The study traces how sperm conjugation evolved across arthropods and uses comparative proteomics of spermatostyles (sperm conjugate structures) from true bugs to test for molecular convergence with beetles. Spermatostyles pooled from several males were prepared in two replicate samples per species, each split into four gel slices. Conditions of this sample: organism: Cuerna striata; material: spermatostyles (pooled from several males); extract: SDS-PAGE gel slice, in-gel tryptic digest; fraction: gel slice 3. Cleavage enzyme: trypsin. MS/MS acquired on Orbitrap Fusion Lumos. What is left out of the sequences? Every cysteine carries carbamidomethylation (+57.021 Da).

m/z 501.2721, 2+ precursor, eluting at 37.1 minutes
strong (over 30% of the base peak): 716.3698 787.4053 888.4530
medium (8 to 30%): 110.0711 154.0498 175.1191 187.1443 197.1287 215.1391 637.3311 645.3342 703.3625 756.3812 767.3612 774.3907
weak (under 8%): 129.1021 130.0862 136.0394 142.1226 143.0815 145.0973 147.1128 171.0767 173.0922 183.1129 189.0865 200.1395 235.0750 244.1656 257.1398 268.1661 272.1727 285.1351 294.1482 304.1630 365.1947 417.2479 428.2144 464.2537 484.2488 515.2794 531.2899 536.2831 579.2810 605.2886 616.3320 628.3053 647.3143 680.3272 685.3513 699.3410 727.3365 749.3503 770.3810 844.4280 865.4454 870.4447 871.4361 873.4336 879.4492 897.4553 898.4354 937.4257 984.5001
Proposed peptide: ITAANNLER, 99%
Modified residues: none
Formula: C41H72N14O15
Calculated mass: 1000.5302 Da
Mass error: -0.5 ppm
Backbone bonds with an ion: 8 of 8
Protein: Fibrous sheath-interacting protein 2 (g.27574, A0A1B6EJS3)
Residues: 247-255
Measured neutral mass: 1000.530 Da
Peaks accounted for: 175.1191: y(1)+; 304.1630: y(2)+; 417.2479: y(3)+; 531.2899: y(4)+; 645.3342: y(5)+; 716.3698: y(6)+; 787.4053: y(7)+; 888.4530: y(8)+; 215.1391: b(2)+; 257.1398: y(4)-H2O++; 628.3053: y(5)-NH3+; 699.3410: y(6)-NH3+; 770.3810: y(7)-NH3+; 870.4447: y(8)-H2O+; 871.4361: y(8)-NH3+; 197.1287: b(2)-H2O+; 268.1661: b(3)-H2O+; 187.1443: a(2)+; 143.0815: internal-AA; 145.0973: internal-TA-CO; 173.0922: internal-TA
Probable co-eluting peptide: SM[Oxidation]STDGLM[Oxidation]K, 2+, precursor 501.22. Ions: 147.1128: y(1)+; 235.0750: b(2)+; 294.1482: y(2)+; 464.2537: y(4)+; 579.2810: y(5)+; 680.3272: y(6)+; 767.3612: y(7)+